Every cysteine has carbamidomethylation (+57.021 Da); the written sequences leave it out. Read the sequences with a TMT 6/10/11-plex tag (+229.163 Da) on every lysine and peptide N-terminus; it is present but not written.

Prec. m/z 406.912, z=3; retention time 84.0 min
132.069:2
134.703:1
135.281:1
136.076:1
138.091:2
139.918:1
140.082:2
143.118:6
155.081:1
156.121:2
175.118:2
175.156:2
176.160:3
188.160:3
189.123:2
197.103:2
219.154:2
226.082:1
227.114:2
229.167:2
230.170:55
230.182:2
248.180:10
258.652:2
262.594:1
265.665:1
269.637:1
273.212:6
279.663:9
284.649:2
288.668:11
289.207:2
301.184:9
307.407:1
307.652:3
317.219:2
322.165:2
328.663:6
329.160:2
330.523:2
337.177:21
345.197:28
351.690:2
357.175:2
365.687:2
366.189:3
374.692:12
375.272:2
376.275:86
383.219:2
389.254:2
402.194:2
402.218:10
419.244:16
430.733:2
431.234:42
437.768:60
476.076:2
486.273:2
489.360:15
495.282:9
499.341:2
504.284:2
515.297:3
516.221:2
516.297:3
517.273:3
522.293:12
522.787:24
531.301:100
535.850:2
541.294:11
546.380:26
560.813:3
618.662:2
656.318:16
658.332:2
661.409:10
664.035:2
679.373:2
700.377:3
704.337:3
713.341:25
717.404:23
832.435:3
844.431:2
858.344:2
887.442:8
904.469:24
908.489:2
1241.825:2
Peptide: DGRDGLK
Assignment confidence: near certain, 99%
Modifications: only the fixed ones
Formula: C46[13C]8H93N13[15N]2O16
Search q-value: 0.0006
Organism: Homo sapiens
Measured neutral mass: 1217.714 Da
What each peak is: 376.275 [y1], 437.768 [y6^2+], 230.170 [cleaved tag], 345.197 [b1], 546.380 [y3], 713.341 [b5-NH3], 337.177 [b4^2+], 656.318 [b4-NH3], 489.360 [y2], 541.294 [b3-NH3], 402.218 [b2], 661.409 [y4], 279.663 [b3^2+], 328.663 [b4-NH3^2+], 365.687 [b5^2+], 357.175 [b5-NH3^2+]

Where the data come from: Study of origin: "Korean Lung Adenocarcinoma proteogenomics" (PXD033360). Source organism: Homo sapiens. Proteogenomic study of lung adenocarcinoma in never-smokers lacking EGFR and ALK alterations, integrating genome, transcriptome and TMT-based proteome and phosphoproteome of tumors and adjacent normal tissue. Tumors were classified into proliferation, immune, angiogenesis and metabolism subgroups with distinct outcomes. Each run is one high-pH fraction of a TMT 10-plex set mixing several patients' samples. Recorded for this sample: material: lung tissue; clinical group: never-smoker lung adenocarcinoma without EGFR or ALK alteration; extract: tryptic peptides, high-pH reversed-phase fraction, global proteome; fraction: 9. Enzyme used for proteolysis: trypsin. Acquisition: HCD on Q Exactive.